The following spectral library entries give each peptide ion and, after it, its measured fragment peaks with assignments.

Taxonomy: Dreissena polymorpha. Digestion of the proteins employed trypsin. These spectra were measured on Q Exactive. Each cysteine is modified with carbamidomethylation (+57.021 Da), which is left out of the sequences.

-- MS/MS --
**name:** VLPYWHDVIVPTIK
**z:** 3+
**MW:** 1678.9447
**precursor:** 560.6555
Product m/z Abund       assignment
185.165     100         a(2)
458.297     69          y(4)
350.148     30          int. YW
233.128     29          int. PY-CO
261.123     26          int. PY
798.356     25          int. PYWHDV
911.438     23          b(7)
147.113     23          y(1)
213.160     22          b(2)
884.554     22          y(8)
1010.506    22          b(8)
699.288     19          int. PYWHD
260.196     19          y(2)
130.086     18          y(1)-NH3
511.307     18          y(9)²⁺
557.364     17          y(5)
1021.606    17          y(9)
129.102     16          y(1)-H2O
670.450     14          y(6)
181.097     13          int. PT-H2O
399.685     12
324.143     12          int. WH
159.092     12          Imm-W
734.404     11          y(12)²⁺
564.317     11
212.986     11
440.287     9           y(4)-H2O
769.520     9           y(7)
750.390     9
465.243     9           int. HDVI
447.201     8           int. PYW
199.108     8           int. PT
253.092     8           int. HD
439.172     8           int. WHD
685.871     8           y(11)²⁺
278.636     8
604.341     7           y(10)²⁺
294.181     7           int. PTI-H2O
595.829     7           y(10)-NH3²⁺
456.221     6           b(7)²⁺
187.144     6
885.547     6
171.113     6           int. PT-CO
584.260     6           int. PYWH
489.937     6           y(12)³⁺
136.075     6           Imm-Y
602.234     5           int. YWHD
1208.651    5
361.241     5           y(3)
1207.696    4           y(10)
556.265     3
651.321     3
385.682     3
292.634     3
1190.589    3
442.223     3
296.150     3           int. WH-CO
328.183     3
284.196     3
352.161     3           int. HDV
371.228     2
215.102     2           int. DV
312.192     2           int. PTI
487.209     2           int. YWH
Certainty: confident

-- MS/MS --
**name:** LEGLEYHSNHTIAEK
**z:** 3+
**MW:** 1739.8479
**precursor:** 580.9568
Product m/z Abund       assignment
129.102     100         y(1)-H2O
215.139     66          a(2)
147.113     46          y(1)
175.119     36
347.192     30          y(3)
689.365     27
130.086     27          y(1)-NH3
716.369     25
136.076     24          Imm-Y
258.144     21          y(2)-H2O
276.155     21          y(2)
626.302     19
197.129     19
798.334     19
559.334     17
563.284     17
552.950     17
243.134     16          b(2)
240.134     15
552.284     15
899.466     14          y(8)
120.081     14
518.763     13          y(9)²⁺
574.279     13
600.288     12          y(10)²⁺
300.154     12          b(3)
435.186     12
171.112     12
434.224     12
143.118     11
594.326     11
475.267     11
749.866     11          y(13)²⁺
715.856     10
748.861     10
399.178     10
523.275     10
802.442     9
593.819     9
687.322     9           b(6)-H2O
593.324     9
474.262     8
225.123     8           b(2)-H2O
873.422     8
158.092     8
658.345     8
1036.501    8           y(9)
603.307     8
691.350     8
226.154     8
201.087     8
805.390     8           y(14)-H2O²⁺
201.123     7
750.359     7
288.136     6
173.128     5
626.822     5
551.796     4
537.260     4
675.301     4
895.395     4
472.275     4
814.383     4           y(14)²⁺
715.355     4
Certainty: confident